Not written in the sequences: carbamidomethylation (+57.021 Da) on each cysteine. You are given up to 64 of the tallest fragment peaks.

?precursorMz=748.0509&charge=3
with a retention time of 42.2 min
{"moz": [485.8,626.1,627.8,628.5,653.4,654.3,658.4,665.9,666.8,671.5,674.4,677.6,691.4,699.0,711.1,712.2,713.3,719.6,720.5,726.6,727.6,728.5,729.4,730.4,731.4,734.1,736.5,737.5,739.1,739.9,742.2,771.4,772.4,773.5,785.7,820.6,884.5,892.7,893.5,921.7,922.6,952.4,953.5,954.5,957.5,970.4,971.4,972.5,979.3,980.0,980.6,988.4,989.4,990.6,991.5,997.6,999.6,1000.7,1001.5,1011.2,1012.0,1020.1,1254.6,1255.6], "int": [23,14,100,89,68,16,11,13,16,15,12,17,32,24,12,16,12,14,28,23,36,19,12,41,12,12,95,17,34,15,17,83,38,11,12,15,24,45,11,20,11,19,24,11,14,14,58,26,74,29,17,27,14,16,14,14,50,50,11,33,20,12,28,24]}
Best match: QNSEGSASKVPCILPIIEN(+0.98)GK (0.95)
Elemental formula: C95H160N26O34S | Monoisotopic mass: 2241.1311 Da | Mass error: -0.1 ppm | Matched intensity: 40% | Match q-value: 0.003
Fragment ions:
- 627.8: y11++
- 674.4: y6 or b7
- 677.6: y12++
- 727.6: b14-H2O++
- 736.5: b14++
- 742.2: parent-H2O+++
- 771.4: y7
- 772.4: y7 isotope
- 820.6: y15++
- 884.5: y8
- 892.7: y17++
- 957.5: y18++
- 988.4: b10
- 989.4: b10 isotope
- 997.6: y9
- 1000.7: y19++
- 1011.2: b19-H2O++
- 1020.1: b19++
- 1254.6: y11
- 1255.6: y11 isotope

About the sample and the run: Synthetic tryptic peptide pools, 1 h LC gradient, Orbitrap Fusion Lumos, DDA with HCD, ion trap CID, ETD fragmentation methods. The sample: run type: standard; material: synthetic tryptic peptide pool. Spectra were acquired by CID fragmentation. Low-resolution MS/MS; allow 0.5 m/z on fragment masses. Sample: chemically synthesised peptides.